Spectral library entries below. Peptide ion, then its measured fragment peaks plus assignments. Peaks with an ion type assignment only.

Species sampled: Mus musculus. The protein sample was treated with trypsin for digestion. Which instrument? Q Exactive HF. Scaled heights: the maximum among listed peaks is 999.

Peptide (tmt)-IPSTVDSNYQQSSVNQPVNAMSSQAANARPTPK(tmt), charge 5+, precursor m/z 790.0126
BEGIN PEAKS
101.071 245 Imm-Q
104.053 88 Imm-M
136.076 860 Imm-Y
158.093 124 NA-CO internal
169.134 352 PV-CO internal
186.087 156 NA internal
197.129 130 PV internal
202.083 87 SN internal
214.119 110 VN internal
215.103 102 VD internal
216.098 104 QS internal
230.170 789 intact tag
243.109 213 NQ internal
257.125 101 QQ internal
292.129 141 YQ internal
311.171 256 PVN internal
315.260 342 a1
343.254 999 b1
376.276 274 y1
382.208 225 PVNA internal
473.329 435 y2
500.237 109 PSTVD internal
527.340 186 b3
542.327 159 y8++
577.846 248 y9++
610.377 299 b4-H2O
628.387 764 b4
641.876 164 y10++
671.430 364 y4
685.392 340 y11++
727.456 468 b5
728.908 789 y12++
794.428 589 y13++
829.947 382 y14++
842.483 543 b6
878.457 110 y15-NH3++
886.969 831 y15++
911.505 128 b7-H2O
929.516 216 b7
936.504 154 y16++
976.520 114 y17-NH3++
985.030 461 y17++
1043.558 569 b8
1083.650 104 y8
1154.686 107 y9
1206.623 198 b9
1334.680 114 b10
1456.812 127 y12
END PEAKS
Estimated confidence: near certain

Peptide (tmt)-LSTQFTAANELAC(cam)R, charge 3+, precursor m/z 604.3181
BEGIN PEAKS
101.072 128 Imm-Q
102.056 73 Imm-E
112.087 49 Imm-R-NH3
120.081 999 Imm-F
133.044 48 Imm-C(cam)
145.097 47 TA-CO internal
158.093 118 y1-NH3
173.092 53 TA internal
175.119 339 y1
186.089 47 AN internal
226.083 45 NE-H2O internal
230.171 542 intact tag
232.075 56 AC(cam) internal
244.093 93 NE internal
315.130 61 ANE internal
315.259 92 a1
318.123 124 y2-NH3
320.161 100 FTA internal
335.149 70 y2
343.255 225 b1
389.161 68 y3-NH3
406.187 194 y3
412.275 62 b2-H2O
430.287 182 b2
503.341 76 a3
513.324 176 b3-H2O
519.271 224 y4
531.335 300 b3
631.399 162 a4
641.383 111 b4-H2O
648.313 86 y5
659.394 652 b4
745.332 45 y6-NH3
762.358 202 y6
778.469 61 a5
806.462 124 b5
816.367 46 y7-NH3
833.395 174 y7
889.500 55 b6-H2O
904.431 143 y8
1005.478 55 y9
END PEAKS
Estimated confidence: near certain